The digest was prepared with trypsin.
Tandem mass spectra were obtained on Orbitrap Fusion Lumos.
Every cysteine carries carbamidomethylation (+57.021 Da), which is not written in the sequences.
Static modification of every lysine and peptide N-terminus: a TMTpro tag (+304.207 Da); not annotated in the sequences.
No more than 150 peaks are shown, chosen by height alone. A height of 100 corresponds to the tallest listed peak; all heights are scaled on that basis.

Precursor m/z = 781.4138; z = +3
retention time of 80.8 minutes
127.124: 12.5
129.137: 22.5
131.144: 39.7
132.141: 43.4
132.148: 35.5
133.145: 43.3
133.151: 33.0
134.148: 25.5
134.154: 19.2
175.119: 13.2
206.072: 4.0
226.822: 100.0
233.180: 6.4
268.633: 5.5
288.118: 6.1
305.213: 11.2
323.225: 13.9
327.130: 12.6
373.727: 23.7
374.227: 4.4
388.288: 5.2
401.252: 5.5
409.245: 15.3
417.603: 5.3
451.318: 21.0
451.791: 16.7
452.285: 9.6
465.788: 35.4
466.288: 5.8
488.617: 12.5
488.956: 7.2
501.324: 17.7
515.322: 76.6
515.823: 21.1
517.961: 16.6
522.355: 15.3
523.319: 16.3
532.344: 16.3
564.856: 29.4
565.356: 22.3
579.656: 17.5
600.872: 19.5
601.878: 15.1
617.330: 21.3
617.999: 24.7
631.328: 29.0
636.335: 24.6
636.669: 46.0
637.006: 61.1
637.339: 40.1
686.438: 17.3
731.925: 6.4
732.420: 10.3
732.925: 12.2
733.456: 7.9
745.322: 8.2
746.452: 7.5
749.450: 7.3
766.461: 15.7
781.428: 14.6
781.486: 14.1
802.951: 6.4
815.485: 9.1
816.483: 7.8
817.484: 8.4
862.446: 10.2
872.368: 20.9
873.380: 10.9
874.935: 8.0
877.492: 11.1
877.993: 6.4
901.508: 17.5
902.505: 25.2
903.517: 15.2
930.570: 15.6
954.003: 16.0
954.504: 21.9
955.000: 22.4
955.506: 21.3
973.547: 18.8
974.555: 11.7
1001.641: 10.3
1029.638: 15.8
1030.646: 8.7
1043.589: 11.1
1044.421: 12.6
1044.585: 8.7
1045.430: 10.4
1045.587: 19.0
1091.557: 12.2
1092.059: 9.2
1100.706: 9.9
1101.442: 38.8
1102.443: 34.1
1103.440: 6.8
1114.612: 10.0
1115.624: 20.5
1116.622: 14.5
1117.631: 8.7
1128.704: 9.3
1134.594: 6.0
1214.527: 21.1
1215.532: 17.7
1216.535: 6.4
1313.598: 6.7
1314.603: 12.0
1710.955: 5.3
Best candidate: RGIDALVVIGGDGSYMGAMR
Reliability: probable
Mods: only the fixed ones
Molecular formula: C94[13C]7H169N27[15N]2O30S2
Calculated monoisotopic mass: 2341.2207 Da
Share of listed intensity explained: 42%
Cleavages seen: 9 of 19
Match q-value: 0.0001
Precursor neutral mass: 2341.220 Da
Order not fixed by the main ion series: R1-D4, G11-D12, G13-M19
Marked peaks:
b7++ 515.32
reporter 132.14
reporter 133.15
reporter 131.14
y11 1101.44
reporter 132.15
b6++ 465.79
y11 iso1 1102.44
reporter 133.15
b8++ 564.86
reporter 134.15
b4++ 373.73
reporter 129.14
b8++ iso1 565.36
y12 1214.53
b7++ iso1 515.82
y8 872.37
reporter 134.15
y12 iso1 1215.53
b7 1029.64
b6 930.57
b5++ 409.25
y1 175.12
y10 1044.42
reporter 127.12
cleaved tag 305.21
y10 iso1 1045.43
a7 1001.64
a8 1100.71
b8 1128.70
b7 iso1 1030.65
b5 817.48
b4 746.45
y11 iso2 1103.44
y13 1313.60
y12 iso2 1216.54
b6++ iso1 466.29
b4++ iso1 374.23